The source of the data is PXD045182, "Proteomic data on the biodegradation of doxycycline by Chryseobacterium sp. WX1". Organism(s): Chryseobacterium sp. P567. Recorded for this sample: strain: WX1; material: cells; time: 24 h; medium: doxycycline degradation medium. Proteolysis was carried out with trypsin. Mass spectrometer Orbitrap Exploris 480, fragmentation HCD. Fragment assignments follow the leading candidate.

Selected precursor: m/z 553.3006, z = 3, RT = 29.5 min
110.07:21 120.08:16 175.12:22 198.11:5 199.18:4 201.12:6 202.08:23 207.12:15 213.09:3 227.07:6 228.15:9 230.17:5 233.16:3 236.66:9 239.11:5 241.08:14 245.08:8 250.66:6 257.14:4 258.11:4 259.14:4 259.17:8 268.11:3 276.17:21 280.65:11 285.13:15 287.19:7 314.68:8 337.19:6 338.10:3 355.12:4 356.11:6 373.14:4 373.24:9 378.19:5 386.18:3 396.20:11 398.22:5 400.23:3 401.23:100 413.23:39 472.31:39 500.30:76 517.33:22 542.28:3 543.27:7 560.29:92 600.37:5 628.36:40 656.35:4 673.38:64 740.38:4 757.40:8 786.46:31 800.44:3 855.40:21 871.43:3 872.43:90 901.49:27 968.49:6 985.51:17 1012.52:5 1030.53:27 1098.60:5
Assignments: {"175.12": "y1 +R", "276.17": "y2 +T", "413.23": "y3 +H", "207.12": "y3++", "560.29": "y4 +F", "280.65": "y4++", "673.38": "y5 +L", "337.19": "y5++", "786.46": "y6 +L", "901.49": "y7 +D", "1030.53": "y8 +E", "287.19": "b1 +(tmt)-G", "401.23": "b2 +N", "500.30": "b3 +V", "628.36": "b4 +Q", "757.40": "b5 +E", "872.43": "b6 +D", "985.51": "b7 +L", "1098.60": "b8 +L", "259.14": "y2-NH3", "396.20": "y3-NH3", "198.11": "y3-H2O++", "542.28": "y4-H2O", "543.27": "y4-NH3", "656.35": "y5-NH3", "1012.52": "y8-H2O", "740.38": "b5-NH3", "855.40": "b6-NH3", "968.49": "b7-NH3", "373.24": "a2", "472.31": "a3", "600.37": "a4", "227.07": "internal ED-H2O", "239.11": "internal HT", "245.08": "internal ED", "257.14": "internal FH-CO", "258.11": "internal QE", "285.13": "internal FH", "355.12": "internal QED-H2O", "373.14": "internal QED", "386.18": "internal FHT", "398.22": "internal LFH", "110.07": "immonium H", "120.08": "immonium F", "230.17": "whole tag"}
Potential peptides:
#1 (tmt)-GNVQEDLLFHTR (prob. 99%)
Calculated mass: 1656.8787 Da | Precursor mass error: +0.8 ppm | Cleavages seen: 11 of 11